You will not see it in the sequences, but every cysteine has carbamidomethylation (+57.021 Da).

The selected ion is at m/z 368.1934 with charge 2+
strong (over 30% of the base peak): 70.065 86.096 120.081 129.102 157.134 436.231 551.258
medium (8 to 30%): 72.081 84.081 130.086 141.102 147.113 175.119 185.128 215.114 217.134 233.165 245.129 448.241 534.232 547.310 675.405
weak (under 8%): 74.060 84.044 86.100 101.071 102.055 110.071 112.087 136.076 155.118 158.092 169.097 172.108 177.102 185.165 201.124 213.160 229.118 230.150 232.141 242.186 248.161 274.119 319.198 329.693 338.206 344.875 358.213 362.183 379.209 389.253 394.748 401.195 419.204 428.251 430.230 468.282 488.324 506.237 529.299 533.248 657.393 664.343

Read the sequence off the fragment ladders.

With a charge of 2+, the precursor at m/z 368.1934 amounts to 734.372 Da as a neutral molecule.

Stepping through the y ions from the C-terminus, beginning from water plus a proton (19.018):
y1 175.119: +156.101 = R
y2 232.141: +57.022 = G
y3 379.209: +147.068 = F
y4 436.231: +57.022 = G
y5 551.258: +115.027 = a mass that would fit D
y6 664.343: +113.085 = L/I
Gap from the last y ion to MH+: 71.04 = A

What the steps support is AL<gap 115.027>GFGR; they leave the rest open. L is written for L/I.

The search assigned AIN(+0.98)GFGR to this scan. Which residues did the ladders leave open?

The gap of 115.027 is N(+0.98), calculated 115.027.
Calculated mass 734.371 Da; observed 734.372 Da.

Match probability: 0.99
Labelled peaks: 86.096 = Imm-L/I | 112.087 = Imm-R-NH3 | 120.081 = Imm-F | 157.134 = a2 | 158.092 = y1-NH3 | 175.119 = y1 | 185.128 = b2 | 201.124 = int. IN(+0.98)-CO | 215.114 = y2-NH3 | 229.118 = int. IN(+0.98) | 232.141 = y2 | 362.183 = y3-NH3 | 379.209 = y3 | 419.204 = y4-NH3 | 436.231 = y4 | 534.232 = y5-NH3 | 551.258 = y5 | 664.343 = y6